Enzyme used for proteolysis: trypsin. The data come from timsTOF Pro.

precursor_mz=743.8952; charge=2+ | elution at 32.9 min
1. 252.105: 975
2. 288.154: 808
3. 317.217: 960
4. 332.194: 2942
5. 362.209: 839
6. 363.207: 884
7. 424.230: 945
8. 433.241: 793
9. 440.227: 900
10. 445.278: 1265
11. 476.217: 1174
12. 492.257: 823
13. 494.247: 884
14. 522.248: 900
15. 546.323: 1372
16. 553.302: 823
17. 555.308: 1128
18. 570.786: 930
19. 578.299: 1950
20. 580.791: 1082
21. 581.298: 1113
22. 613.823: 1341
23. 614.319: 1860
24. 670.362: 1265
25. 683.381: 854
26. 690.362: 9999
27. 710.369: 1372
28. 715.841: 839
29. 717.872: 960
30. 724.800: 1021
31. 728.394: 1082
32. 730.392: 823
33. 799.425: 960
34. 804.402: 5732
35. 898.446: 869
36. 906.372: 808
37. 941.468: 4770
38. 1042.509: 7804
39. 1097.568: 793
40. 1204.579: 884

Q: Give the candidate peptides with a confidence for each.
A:
- FIAITHNPVTMSR (confidence 99%)

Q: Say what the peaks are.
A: y4+ (494.247) | y6+ (690.362) | y7+ (804.402) | y8+ (941.468) | y9+ (1042.509) | y10++ (578.299) | y11++ (613.823) | y12++ (670.362) | b3+ (332.194) | b4+ (445.278) | b5+ (546.323) | b6+ (683.381)

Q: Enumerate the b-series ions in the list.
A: b3, b4, b5 and b6.